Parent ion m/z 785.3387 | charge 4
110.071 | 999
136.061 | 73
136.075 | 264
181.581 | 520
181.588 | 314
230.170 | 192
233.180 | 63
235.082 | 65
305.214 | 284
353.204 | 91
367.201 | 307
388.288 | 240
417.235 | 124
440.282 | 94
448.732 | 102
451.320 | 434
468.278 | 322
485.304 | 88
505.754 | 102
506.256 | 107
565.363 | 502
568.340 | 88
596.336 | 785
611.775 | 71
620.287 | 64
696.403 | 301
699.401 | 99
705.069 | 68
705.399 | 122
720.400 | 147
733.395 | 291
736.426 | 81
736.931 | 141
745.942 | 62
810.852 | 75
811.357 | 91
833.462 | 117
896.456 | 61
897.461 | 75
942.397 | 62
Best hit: (+304.21)-YQHYNNDS(+79.97)DNT(+79.97)FDLNHMNK(+304.21) (prob. 99%)
Modifications: a TMTpro tag on the N-terminus, phosphorylation on S8, phosphorylation on T11 and a TMTpro tag on K19; Chemical formula: C116[13C]14H192N32[15N]4O48P2S; Mass error: +0.6 ppm; Source protein: Uncharacterized protein (PF3D7_1138700, Q8IHX8); Position in protein: 1196-1214; Neutral mass: 3137.326 Da; Residues whose order the peaks leave open: N6-D7, S8-N15
Ions assigned: immonium H = 110.071, immonium Y = 136.075, intact tag = 305.214, b3(2+) = 367.201, y4(2+) = 417.235, a1 = 440.282, b4(2+) = 448.732, y1 = 451.320, b1 = 468.278, b5(2+) = 505.754, b5(2+)+i = 506.256, y2 = 565.363, a2 = 568.340, b2 = 596.336, b7-NH3(2+) = 611.775, b7(2+) = 620.287, y3 = 696.403, a3 = 705.399, b3 = 733.395, y4 = 833.462, b4 = 896.456

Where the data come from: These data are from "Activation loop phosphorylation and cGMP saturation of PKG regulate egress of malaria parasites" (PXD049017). Source organism: Plasmodium falciparum 3D7. Sample conditions: strain: 3D7; material: schizonts; treatment: compound 2 for 2 h then washout for 15 min; extract: phosphopeptides (SMOAC TiO2 and Fe-NTA), high pH reversed-phase fraction; tmt mix: PKG-GFP control, pkg T695A and pkg T695E lines (rapamycin treated), 3 biological x 2 technical replicates; fraction: 4. Protein cleavage by trypsin. Acquisition details: instrument Orbitrap Eclipse, fragmentation HCD.